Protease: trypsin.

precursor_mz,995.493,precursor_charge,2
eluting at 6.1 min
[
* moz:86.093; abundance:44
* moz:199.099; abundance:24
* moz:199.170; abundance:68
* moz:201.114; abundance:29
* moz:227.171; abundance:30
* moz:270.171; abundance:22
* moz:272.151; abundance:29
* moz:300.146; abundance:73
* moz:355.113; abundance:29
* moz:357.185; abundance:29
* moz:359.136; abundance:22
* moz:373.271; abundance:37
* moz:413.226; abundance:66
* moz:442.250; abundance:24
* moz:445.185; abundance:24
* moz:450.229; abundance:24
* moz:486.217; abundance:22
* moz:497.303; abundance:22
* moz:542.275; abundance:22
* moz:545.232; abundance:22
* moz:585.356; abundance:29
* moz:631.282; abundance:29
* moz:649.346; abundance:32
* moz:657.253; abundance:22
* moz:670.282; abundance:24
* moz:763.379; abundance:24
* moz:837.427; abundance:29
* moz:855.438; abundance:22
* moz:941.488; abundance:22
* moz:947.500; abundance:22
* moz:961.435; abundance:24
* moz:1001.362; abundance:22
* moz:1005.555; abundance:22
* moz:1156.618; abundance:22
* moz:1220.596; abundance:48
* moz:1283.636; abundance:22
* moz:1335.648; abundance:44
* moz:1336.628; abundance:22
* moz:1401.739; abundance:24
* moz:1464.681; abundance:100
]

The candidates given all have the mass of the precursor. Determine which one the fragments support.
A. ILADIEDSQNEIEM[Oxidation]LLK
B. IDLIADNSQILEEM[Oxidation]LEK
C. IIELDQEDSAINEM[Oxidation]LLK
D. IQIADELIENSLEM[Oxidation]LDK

Choice A, ILADIEDSQNEIEM[Oxidation]LLK.

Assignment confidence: 99%
Annotation: 86.093 -> L/I immonium; 199.170 -> a2; 227.171 -> b2; 300.146 -> internal LAD; 373.271 -> y3; 413.226 -> b4; 445.185 -> internal IEDS; 486.217 -> internal NEIE; 585.356 -> y5-CH4SO; 649.346 -> y5; 1005.555 -> y8; 1220.596 -> y10; 1335.648 -> y11; 1464.681 -> y12